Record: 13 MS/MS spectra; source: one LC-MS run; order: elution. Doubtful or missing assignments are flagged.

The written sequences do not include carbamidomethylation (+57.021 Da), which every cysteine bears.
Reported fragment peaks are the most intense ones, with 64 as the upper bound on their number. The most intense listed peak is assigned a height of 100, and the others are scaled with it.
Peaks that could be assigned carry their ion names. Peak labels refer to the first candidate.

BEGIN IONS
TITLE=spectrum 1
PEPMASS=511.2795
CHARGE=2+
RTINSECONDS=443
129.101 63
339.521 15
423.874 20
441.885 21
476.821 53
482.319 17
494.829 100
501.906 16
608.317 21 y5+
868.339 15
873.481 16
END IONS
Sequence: KSPTYGGRR
Assignment confidence: uncertain
Other contenders: -
Precursor neutral mass: 1020.544 Da

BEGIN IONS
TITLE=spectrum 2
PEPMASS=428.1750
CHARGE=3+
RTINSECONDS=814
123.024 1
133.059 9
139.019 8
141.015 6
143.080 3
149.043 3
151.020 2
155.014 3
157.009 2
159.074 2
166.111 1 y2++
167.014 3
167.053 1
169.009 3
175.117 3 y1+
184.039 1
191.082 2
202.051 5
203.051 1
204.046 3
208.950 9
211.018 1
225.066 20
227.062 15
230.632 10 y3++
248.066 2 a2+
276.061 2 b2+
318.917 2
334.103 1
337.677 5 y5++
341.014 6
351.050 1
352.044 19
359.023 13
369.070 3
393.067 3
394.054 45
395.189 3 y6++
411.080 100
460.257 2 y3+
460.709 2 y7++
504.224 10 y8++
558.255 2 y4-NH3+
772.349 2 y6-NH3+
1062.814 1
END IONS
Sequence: DCSMDVDERR
Assignment confidence: probable
Other contenders: -
PTMs: only the fixed ones
Error: -3.6 ppm
Precursor neutral mass: 1281.503 Da
Order not fixed by the main ion series: D1-C2, V6-D7

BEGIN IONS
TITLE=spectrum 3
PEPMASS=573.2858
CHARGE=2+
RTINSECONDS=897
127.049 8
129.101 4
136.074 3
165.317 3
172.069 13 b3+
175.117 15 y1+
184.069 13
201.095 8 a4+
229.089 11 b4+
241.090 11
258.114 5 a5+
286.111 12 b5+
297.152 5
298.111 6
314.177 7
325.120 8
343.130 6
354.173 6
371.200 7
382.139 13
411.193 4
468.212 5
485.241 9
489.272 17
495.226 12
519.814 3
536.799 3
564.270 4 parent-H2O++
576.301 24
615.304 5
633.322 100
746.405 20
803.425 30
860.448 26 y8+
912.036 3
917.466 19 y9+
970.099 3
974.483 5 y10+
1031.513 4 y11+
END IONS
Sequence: GGGGGMGGGINRR
Assignment confidence: probable
Other contenders: -
PTMs: none
Error: +4.4 ppm
Precursor neutral mass: 1144.557 Da
Order not fixed by the main ion series: M6-R12

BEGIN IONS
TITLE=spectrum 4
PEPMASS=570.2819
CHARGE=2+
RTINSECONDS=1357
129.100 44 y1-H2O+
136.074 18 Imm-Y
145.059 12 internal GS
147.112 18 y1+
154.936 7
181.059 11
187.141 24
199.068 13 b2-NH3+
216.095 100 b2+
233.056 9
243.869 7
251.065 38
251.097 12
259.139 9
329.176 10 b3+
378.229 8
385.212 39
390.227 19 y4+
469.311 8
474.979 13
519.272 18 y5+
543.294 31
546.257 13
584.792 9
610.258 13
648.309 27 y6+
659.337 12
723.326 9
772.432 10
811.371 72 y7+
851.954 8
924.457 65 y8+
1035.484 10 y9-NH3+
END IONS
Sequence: SQIYEEGSVK
Assignment confidence: secure
Other contenders: -
PTMs: none
Error: -1.2 ppm
Precursor neutral mass: 1138.549 Da
Order not fixed by the main ion series: S1-Q2, G7-V9

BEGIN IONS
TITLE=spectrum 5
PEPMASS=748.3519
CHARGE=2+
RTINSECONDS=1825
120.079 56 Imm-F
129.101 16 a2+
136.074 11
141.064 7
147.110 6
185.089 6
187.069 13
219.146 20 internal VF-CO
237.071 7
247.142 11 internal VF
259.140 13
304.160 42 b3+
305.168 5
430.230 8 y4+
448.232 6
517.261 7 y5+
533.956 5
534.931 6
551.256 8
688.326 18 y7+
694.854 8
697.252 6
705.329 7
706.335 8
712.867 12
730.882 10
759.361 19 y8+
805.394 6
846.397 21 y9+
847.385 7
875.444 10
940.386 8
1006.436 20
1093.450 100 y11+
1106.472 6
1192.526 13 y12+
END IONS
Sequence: GVFVSCSAGNSGPTR
Assignment confidence: probable
Other contenders: -
PTMs: only the fixed ones
Error: +0.5 ppm
Precursor neutral mass: 1494.689 Da
Order not fixed by the main ion series: G1-F3, S5-C6, G9-N10, G12-R15

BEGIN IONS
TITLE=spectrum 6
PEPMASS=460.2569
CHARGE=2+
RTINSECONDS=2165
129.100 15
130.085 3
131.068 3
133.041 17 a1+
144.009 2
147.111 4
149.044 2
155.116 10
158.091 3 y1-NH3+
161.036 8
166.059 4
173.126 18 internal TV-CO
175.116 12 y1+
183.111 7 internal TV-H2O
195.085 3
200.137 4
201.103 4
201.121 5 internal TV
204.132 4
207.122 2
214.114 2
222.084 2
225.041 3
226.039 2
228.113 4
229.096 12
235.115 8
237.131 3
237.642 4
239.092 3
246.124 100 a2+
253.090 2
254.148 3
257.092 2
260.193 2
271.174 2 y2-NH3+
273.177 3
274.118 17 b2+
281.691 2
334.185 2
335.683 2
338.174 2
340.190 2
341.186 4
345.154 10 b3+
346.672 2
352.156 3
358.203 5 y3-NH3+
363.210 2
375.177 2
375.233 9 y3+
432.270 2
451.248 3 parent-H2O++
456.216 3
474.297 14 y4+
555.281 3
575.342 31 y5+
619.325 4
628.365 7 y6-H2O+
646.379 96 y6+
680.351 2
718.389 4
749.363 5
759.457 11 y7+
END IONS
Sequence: CLATVSLR
Assignment confidence: secure
Other contenders: -
PTMs: only the fixed ones
Error: +3.9 ppm
Precursor neutral mass: 918.499 Da
Order not fixed by the main ion series: S6-L7
Probable co-eluting peptide: KKPHVNIGTIGHVDHGK, charge 4, m/z 460.01; its peaks: y1+ 147.11, y2+ 204.13, y3+ 341.19, y4+ 456.22, y5+ 555.28, y7+ 749.36

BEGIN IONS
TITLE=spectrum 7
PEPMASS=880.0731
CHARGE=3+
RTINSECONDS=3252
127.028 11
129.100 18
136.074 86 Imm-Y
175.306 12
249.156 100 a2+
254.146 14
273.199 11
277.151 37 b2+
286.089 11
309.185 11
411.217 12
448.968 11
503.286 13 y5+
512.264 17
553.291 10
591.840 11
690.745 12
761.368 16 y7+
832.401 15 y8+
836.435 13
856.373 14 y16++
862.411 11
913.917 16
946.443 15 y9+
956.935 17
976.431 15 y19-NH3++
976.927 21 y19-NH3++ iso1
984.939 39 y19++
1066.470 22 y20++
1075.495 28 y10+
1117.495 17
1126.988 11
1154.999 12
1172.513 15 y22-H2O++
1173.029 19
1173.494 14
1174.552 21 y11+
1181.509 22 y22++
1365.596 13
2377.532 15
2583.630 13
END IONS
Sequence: YIETYGSLNNGDHVENAEESLAGR
Assignment confidence: probable
Other contenders: -
PTMs: none
Error: +1.2 ppm
Precursor neutral mass: 2637.197 Da
Order not fixed by the main ion series: Y1-I2, E3-T4, G6-L8, N9-H13, S20-R24

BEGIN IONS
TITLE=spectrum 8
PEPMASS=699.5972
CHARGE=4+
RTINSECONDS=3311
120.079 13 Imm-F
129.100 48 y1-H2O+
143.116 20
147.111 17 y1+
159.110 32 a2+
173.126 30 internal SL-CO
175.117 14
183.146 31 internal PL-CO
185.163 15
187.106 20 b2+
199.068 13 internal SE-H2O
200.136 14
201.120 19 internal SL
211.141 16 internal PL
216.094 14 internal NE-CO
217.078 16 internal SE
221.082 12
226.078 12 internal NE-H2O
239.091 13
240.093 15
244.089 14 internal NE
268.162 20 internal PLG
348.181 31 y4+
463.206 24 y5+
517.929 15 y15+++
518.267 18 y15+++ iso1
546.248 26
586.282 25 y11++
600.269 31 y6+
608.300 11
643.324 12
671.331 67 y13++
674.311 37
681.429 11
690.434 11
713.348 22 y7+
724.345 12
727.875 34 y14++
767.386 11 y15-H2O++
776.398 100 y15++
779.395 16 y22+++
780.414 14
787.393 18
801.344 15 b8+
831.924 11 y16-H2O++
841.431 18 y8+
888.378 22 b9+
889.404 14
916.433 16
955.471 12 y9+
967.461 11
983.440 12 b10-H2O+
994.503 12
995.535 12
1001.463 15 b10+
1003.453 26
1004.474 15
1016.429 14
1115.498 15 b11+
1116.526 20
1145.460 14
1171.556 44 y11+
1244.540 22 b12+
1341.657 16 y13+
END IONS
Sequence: VSGSEHGFSLNEPLGISENKLHDGSGK
Assignment confidence: secure
Other contenders: -
PTMs: none
Error: +2.7 ppm
Precursor neutral mass: 2794.360 Da
Order not fixed by the main ion series: V1-S2, G3-E5, H6-F8, G15-I16, S17-E18, G24-G26

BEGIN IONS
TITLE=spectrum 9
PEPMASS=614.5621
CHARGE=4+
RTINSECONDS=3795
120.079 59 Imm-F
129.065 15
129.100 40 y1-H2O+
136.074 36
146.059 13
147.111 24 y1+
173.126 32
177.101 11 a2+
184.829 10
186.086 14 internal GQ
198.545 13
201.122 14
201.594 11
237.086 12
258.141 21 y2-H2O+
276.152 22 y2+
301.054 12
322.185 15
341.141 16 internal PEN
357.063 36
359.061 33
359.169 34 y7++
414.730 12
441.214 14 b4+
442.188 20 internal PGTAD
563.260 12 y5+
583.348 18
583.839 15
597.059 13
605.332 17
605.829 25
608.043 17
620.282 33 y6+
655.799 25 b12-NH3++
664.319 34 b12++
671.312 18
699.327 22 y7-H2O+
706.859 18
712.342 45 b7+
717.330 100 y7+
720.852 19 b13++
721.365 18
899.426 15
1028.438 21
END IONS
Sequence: GFVHGDVKPENFLLGQPGTADEK
Assignment confidence: probable
Other contenders: -
PTMs: none
Error: +0.6 ppm
Precursor neutral mass: 2454.219 Da
Order not fixed by the main ion series: G1-H4, G5-V7, K8-F12, L14-Q16, T19-D21

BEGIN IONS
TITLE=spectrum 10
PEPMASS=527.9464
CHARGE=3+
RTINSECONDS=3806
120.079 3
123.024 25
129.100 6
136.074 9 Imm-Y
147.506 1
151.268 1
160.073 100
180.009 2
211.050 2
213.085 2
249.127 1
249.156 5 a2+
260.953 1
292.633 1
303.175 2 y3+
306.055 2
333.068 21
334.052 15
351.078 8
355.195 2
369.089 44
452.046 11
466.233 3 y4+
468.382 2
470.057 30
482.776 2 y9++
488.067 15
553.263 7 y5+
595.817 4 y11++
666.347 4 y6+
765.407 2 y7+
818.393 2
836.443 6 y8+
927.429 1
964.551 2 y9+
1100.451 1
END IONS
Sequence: LYDPEKAVLSYAGR
Assignment confidence: probable
Other contenders: -
PTMs: none
Error: -1.6 ppm
Precursor neutral mass: 1580.817 Da
Order not fixed by the main ion series: L1-D3, P4-E5, A12-R14

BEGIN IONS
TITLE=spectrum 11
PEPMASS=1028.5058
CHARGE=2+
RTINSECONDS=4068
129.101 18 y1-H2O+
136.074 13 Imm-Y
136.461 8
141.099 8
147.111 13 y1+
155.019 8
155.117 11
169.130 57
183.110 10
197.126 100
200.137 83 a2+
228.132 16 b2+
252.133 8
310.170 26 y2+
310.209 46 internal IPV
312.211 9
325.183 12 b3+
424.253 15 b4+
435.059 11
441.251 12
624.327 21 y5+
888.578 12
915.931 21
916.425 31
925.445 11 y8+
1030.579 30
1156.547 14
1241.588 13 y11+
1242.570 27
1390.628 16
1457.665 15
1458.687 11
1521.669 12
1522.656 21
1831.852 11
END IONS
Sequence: NIPVIMM[Oxidation]STQDSVNTVYK
Assignment confidence: uncertain
Other contenders: NIPVIM[Oxidation]MSTQDSVNTVYK (uncertain)
The peaks do not settle the modification site.
Precursor neutral mass: 2054.997 Da

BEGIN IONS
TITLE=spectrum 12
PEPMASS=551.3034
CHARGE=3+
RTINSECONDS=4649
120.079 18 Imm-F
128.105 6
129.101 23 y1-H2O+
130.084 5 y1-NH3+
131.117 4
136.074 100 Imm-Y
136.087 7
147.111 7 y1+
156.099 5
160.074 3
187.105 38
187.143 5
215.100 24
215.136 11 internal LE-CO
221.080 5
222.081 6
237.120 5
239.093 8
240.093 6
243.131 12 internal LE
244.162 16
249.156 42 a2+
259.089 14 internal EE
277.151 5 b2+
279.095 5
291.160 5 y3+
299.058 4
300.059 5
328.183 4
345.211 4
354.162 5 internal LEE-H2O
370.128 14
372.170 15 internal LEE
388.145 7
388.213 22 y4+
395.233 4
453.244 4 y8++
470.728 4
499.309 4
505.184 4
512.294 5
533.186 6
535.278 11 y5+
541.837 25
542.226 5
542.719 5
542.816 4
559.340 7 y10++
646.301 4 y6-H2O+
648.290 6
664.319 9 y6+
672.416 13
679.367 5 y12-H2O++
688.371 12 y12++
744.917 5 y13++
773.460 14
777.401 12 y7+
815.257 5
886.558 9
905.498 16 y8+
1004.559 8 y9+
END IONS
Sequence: YLEELVKIEFPGSK
Assignment confidence: secure
Other contenders: -
PTMs: none
Error: +0.9 ppm
Precursor neutral mass: 1650.888 Da
Order not fixed by the main ion series: G12-S13

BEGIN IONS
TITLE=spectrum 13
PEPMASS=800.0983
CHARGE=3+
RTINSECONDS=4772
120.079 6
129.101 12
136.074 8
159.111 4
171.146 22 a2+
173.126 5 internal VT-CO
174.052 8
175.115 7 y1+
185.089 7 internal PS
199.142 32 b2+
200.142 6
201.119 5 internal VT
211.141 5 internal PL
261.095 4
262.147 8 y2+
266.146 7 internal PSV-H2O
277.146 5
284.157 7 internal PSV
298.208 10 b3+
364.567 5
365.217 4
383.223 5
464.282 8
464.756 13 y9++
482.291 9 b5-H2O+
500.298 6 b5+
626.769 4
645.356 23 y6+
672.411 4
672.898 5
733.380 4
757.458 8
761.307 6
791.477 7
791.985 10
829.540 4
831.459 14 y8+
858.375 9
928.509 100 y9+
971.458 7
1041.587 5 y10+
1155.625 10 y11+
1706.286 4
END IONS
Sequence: VVVTTPLSTCNANLPSVGNLVSR
Assignment confidence: probable
Other contenders: -
PTMs: only the fixed ones
Error: +1.9 ppm
Precursor neutral mass: 2397.273 Da
Order not fixed by the main ion series: P6-A12, S16-V17, G18-V21

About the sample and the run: Origin (species): Arabidopsis thaliana. The protease here was trypsin. Data were collected with HCD fragmentation on Orbitrap Exploris 480.